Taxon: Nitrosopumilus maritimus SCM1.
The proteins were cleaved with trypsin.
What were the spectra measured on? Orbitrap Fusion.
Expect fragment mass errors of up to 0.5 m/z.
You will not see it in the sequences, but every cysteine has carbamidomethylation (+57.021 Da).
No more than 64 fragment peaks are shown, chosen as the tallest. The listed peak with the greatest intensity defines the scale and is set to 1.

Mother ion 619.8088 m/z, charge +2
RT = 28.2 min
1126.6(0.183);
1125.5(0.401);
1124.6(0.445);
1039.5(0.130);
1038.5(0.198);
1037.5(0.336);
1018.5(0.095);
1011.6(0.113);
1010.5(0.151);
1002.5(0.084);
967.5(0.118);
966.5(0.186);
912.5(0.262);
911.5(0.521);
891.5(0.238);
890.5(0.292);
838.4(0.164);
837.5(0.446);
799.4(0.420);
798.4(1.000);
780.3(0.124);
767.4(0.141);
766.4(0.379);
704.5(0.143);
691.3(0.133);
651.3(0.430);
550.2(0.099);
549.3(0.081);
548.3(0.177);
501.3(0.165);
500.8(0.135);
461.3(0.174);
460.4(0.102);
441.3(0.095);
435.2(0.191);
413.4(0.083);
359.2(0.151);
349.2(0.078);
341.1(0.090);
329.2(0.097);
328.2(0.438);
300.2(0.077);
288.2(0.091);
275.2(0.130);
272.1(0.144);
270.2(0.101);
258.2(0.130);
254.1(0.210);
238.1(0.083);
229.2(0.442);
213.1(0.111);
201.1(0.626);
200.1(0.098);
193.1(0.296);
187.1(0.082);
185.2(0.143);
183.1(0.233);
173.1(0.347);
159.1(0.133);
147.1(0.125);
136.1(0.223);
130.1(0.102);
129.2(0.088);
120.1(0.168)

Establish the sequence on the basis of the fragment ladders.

Charge 2+ and m/z 619.8088 put the neutral mass of the precursor at 1237.603 Da.

y ions in order from the C-terminus, measured from water plus a proton (19.018):
y1 147.1: +128.1 = K/Q
y ion 275.2: +128.1 = a gap consistent with K/Q, or A + G
y ion 435.2: +160.0 = C(+57.02)
y ion 550.2: +115.0 = D
y ion 651.3: +101.1 = T
y ion 798.4: +147.1 = F
y ion 911.5: +113.1 = L/I
y ion 1010.5: +99.0 = V
y ion 1125.5: +115.0 = D
The whole peptide (MH+) lies 113.1 above the last y ion, matching L/I

The b series is read from the N-terminus and starts from a proton (1.007):
b2 229.2: +228.2 = a gap consistent with D + L/I, or E + V, or M + P, or N + N
b3 328.2: +99.0 = V
b4 441.3: +113.1 = L/I

These singly charged ions give only part of the sequence: LDVLFTDC<128.1>(K/Q). Any L could be I.

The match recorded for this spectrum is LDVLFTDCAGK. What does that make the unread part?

- AG: calculated 128.059, observed 128.1
Its calculated mass is 1237.601 Da, and the precursor gives 1237.603.

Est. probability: 99%
Peak annotations: 798.4 y7; 201.1 a2; 911.5 y8; 229.2 b2; 328.2 b3; 651.3 y6; 799.4 y7+i; 1125.5 y10; 912.5 y8+i; 435.2 y4; 1126.6 y10+i; 120.1 immonium F; 1010.5 y9; 275.2 y3; 258.2 y3-NH3; 147.1 y1; 780.3 y7-H2O; 1011.6 y9+i; 130.1 y1-NH3; 550.2 y5; 441.3 b4; 129.2 y1-H2O; 413.4 a4; 187.1 y2-NH3; 300.2 a3